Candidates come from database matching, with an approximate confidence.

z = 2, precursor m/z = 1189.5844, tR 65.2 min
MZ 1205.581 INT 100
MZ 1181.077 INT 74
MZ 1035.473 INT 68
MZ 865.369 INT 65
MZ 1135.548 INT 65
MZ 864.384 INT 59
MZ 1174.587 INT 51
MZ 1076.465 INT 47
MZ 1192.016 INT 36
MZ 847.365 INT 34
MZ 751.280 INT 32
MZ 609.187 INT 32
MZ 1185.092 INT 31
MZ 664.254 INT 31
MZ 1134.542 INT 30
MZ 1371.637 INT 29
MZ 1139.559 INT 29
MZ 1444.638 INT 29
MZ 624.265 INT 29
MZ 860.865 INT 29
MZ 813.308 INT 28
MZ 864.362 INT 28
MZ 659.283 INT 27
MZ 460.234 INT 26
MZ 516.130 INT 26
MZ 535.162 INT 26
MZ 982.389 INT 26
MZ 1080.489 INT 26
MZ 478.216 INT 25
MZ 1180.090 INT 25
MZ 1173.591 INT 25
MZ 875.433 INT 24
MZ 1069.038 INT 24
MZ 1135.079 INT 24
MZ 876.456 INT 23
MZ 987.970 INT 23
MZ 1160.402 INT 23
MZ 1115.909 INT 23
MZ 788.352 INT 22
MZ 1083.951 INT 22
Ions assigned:
y4: 460.23
y8: 875.43
y9 +C[+57.0215]: 1035.47
y10 +V: 1134.54
y11 +A: 1205.58
b7: 751.28
b8 +L: 864.38
b11 +PLV: 1173.59
precursor-NH3^2+: 1181.08
Rank 1: ISSSSC[+57.0215]ELPLVAVC[+57.0215]QVTSTPDK
Conf.: highly likely
Calculated mass: 2377.1505 Da | Mass error: +1.6 ppm | Cleavages seen: 7 of 21 | Protein match: Deaminated glutathione amidase (NIT1, Q86X76) | Species: Homo sapiens | Order taken from the database: I1-E7, P9-V11, Q15-S18, T19-K22

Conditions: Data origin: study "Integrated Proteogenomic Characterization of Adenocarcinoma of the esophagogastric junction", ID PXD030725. The biological source of the sample is Homo sapiens. Experimental condition: material: esophagogastric junction tissue. Digest: trypsin. Acquired on autoflex.